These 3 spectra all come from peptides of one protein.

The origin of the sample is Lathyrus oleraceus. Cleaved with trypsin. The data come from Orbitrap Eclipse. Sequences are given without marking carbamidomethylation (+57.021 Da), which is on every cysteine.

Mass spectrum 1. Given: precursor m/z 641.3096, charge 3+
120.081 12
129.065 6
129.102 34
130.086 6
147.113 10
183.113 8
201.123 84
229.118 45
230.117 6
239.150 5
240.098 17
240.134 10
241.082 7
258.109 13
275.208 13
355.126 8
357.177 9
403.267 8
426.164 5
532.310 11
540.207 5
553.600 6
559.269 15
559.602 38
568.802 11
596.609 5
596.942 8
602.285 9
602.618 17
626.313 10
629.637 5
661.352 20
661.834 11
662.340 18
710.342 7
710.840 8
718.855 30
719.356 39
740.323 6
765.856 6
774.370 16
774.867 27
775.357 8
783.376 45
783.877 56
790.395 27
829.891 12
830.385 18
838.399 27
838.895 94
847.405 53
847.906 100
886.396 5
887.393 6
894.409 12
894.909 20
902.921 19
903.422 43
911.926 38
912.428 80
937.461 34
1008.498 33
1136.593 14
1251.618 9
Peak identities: {"120.081": "imm(F)", "129.102": "y1-H2O", "130.086": "y1-NH3", "147.113": "y1", "201.123": "a2", "229.118": "b2", "240.098": "int EQ-H2O", "258.109": "int EQ", "275.208": "y2", "357.177": "b3", "403.267": "y3", "532.310": "y4", "568.802": "y9(2+)", "626.313": "y10(2+)", "661.352": "y5", "661.834": "y11(2+)", "710.342": "y12-NH3(2+)", "710.840": "y12-NH3(2+) 13C", "718.855": "y12(2+)", "719.356": "y12(2+) 13C", "774.370": "y13-H2O(2+)", "774.867": "y13-NH3(2+)", "783.376": "y13(2+)", "783.877": "y13(2+) 13C", "790.395": "y6", "838.399": "y14-H2O(2+)", "838.895": "y14-NH3(2+)", "847.405": "y14(2+)", "847.906": "y14(2+) 13C", "902.921": "y15-H2O(2+)", "903.422": "y15-NH3(2+)", "911.926": "y15(2+)", "912.428": "y15(2+) 13C", "937.461": "y7", "1008.498": "y8", "1136.593": "y9", "1251.618": "y10"}
Interpretation: VEQENADKAFEEEQKK - 99%

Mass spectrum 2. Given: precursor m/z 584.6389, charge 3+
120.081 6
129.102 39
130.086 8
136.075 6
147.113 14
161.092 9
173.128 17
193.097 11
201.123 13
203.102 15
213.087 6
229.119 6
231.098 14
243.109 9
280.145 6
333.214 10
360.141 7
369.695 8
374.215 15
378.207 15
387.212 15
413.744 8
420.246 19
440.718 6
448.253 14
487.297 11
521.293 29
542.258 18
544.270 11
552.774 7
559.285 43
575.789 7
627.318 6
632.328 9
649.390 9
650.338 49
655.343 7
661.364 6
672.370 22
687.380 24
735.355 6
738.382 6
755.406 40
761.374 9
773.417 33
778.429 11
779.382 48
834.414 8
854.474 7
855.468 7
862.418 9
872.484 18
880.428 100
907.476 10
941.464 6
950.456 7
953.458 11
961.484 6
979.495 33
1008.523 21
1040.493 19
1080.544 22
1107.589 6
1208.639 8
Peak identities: {"129.102": "y1-H2O", "130.086": "y1-NH3", "147.113": "y1", "173.128": "int TV-CO", "201.123": "int TV", "203.102": "int TE-CO", "213.087": "int TE-H2O", "231.098": "int TE", "243.109": "int NQ", "280.145": "b5(2+)", "333.214": "y3", "360.141": "int TEE", "378.207": "b7-H2O(2+)", "387.212": "b7(2+)", "420.246": "y4", "440.718": "y8(2+)", "521.293": "y5", "542.258": "b5-NH3", "559.285": "b5", "632.328": "y6-H2O", "650.338": "y6", "655.343": "b6-NH3", "672.370": "b6", "755.406": "b7-H2O", "761.374": "y7-H2O", "773.417": "b7", "779.382": "y7", "854.474": "b8-H2O", "862.418": "y8-H2O", "872.484": "b8", "880.428": "y8", "961.484": "y9-H2O", "979.495": "y9", "1080.544": "y10"}
Interpretation: KTSNQLTVTEETSSVK - 99%

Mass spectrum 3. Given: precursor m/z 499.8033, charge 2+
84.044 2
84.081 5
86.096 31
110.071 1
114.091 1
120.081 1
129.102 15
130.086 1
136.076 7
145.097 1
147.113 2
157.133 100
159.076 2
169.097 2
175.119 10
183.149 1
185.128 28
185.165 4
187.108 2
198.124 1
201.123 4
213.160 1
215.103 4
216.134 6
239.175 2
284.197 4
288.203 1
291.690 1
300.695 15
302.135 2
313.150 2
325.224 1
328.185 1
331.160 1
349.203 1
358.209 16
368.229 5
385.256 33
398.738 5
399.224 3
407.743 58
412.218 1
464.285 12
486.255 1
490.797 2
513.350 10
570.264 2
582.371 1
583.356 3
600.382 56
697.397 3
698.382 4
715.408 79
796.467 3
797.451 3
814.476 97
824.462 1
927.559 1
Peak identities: {"84.081": "imm(K-NH3)", "86.096": "imm(L/I)", "157.133": "a2", "175.119": "y1", "185.128": "b2", "185.165": "int IV-CO", "187.108": "int VD-CO", "198.124": "int SK-H2O", "213.160": "int IV", "215.103": "int VD", "216.134": "int SK", "284.197": "b3", "288.203": "y2", "291.690": "y5-H2O(2+)", "300.695": "y5(2+)", "302.135": "int VDS", "313.150": "int DSK-H2O", "328.185": "int IVD", "331.160": "int DSK", "349.203": "y6-H2O(2+)", "358.209": "y6(2+)", "368.229": "y3-NH3", "385.256": "y3", "398.738": "y7-H2O(2+)", "399.224": "b4", "407.743": "y7(2+)", "464.285": "y8(2+)", "486.255": "b5", "490.797": "precursor-H2O(2+)", "513.350": "y4", "582.371": "y5-H2O", "583.356": "y5-NH3", "600.382": "y5", "697.397": "y6-H2O", "698.382": "y6-NH3", "715.408": "y6", "796.467": "y7-H2O", "797.451": "y7-NH3", "814.476": "y7", "927.559": "y8"}
Interpretation: AIVDSKPIR - 99%

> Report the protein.
NusG-like N-terminal domain-containing protein (KIW84_076627, A0A9D5A1E2, Pisum sativum).

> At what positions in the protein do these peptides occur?
VEQENADKAFEEEQKK (216-231), AIVDSKPIR (250-258), KTSNQLTVTEETSSVK (262-277).

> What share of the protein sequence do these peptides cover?
41 of 337 residues (12%).